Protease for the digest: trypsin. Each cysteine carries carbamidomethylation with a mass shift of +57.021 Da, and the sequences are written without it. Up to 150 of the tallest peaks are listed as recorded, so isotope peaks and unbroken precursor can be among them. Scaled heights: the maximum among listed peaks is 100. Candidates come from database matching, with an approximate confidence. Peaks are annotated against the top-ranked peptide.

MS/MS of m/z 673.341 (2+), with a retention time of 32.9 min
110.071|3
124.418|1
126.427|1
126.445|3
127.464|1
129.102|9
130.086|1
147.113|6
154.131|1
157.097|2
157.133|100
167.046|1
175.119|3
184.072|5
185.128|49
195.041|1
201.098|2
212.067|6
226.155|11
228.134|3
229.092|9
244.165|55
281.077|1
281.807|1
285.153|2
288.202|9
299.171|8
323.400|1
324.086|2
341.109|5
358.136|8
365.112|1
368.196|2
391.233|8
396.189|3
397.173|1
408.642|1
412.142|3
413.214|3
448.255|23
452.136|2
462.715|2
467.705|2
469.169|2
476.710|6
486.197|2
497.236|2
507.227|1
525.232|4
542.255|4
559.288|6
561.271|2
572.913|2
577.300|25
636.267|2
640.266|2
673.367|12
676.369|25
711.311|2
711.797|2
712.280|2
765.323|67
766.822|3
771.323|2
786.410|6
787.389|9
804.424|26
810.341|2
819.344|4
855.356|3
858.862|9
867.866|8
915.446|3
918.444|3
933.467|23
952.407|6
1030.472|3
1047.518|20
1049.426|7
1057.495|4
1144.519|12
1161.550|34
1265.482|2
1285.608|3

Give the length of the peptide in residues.
12 residues in total.

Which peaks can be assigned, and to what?
y1: 147.11
y2: 244.17
y3: 391.23
y4: 448.26
y5: 577.30
y6: 676.37
y7: 804.42
y8: 933.47
y9: 1047.52
y10: 1161.55
b2: 185.13
b3: 299.17
b4: 413.21
b5: 542.26
y1-H2O: 129.10
y1-NH3: 130.09
y2-H2O: 226.16
y5-H2O: 559.29
y7-H2O: 786.41
y10-NH3: 1144.52
b4-NH3: 396.19
b5-NH3: 525.23
a2: 157.13
NN-CO internal: 201.10
IN internal: 228.13
NN internal: 229.09
NNE internal: 358.14
NNEQ internal: 486.20

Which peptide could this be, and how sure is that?
AINNEQVEGFPK - 0.99

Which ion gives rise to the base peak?
For m/z 157.133, the assignment is a2: the first 2 residues (AI), charge 1+, minus CO.

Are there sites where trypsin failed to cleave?
None present.

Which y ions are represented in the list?
y1, y2, y3, y4, y5, y6, y7, y8, y9 and y10.

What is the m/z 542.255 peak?
The signal at m/z 542.255 is annotated b5: the first 5 residues (AINNE), charge 1+.